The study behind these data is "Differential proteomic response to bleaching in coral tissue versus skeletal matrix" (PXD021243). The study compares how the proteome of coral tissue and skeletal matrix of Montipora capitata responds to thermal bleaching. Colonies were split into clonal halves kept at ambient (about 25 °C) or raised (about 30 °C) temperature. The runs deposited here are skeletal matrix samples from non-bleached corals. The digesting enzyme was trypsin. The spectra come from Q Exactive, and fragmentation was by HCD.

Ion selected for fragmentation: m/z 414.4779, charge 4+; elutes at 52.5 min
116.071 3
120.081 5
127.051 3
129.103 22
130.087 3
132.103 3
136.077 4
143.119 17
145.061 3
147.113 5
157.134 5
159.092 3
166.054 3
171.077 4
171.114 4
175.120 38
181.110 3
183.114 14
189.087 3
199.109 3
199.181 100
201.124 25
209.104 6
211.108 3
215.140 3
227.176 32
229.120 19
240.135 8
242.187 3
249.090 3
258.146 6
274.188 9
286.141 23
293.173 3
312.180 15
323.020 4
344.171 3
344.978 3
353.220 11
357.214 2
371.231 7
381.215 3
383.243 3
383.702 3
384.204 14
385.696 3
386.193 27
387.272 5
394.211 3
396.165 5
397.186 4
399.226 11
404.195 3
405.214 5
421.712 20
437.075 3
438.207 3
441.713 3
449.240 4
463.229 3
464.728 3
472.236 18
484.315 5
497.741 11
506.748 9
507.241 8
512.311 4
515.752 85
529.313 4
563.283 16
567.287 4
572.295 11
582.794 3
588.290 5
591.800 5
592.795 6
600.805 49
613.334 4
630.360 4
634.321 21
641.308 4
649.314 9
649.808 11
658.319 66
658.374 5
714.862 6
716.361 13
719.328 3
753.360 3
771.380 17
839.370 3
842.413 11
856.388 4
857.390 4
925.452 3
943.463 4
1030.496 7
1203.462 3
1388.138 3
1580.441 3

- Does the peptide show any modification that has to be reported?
  No reportable modification.

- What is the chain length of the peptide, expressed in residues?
  Peptide length = 15 residues.

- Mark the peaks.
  {"int GI-CO": 143.12, "int ST-H2O": 171.08, "int GI": 171.11, "y1": 175.12, "int AH-CO": 181.11, "int IS-H2O": 183.11, "int ST": 189.09, "a2": 199.18, "int IS": 201.12, "int AH": 209.10, "b2": 227.18, "int LD": 229.12, "int GIS-H2O": 240.14, "int GIS": 258.15, "int LDG": 286.14, "y2": 312.18, "y9+++": 344.17, "y6++": 386.19, "int STAH": 397.19, "int LLDG": 399.23, "y7++": 421.71, "y3": 449.24, "y8-H2O++": 463.23, "y8++": 472.24, "a5": 484.32, "y9-H2O++": 506.75, "y9-NH3++": 507.24, "b5": 512.31, "y9++": 515.75, "y4": 563.28, "y10++": 572.30, "y11-H2O++": 591.80, "y11++": 600.81, "y5": 634.32, "y12-H2O++": 649.31, "y12-NH3++": 649.81, "y12++": 658.32, "y13++": 714.86, "y6": 771.38, "y7": 842.41, "y8-H2O": 925.45, "y8": 943.46, "y9": 1030.50}

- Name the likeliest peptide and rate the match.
  LLLDGISTAHANHHR, probability 0.99

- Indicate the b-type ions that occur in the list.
  b2 and b5.

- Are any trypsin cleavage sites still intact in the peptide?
  There are none.

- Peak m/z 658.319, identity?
  Identity of m/z 658.319: y12++ - the last 12 residues (DGISTAHANHHR), charge 2+.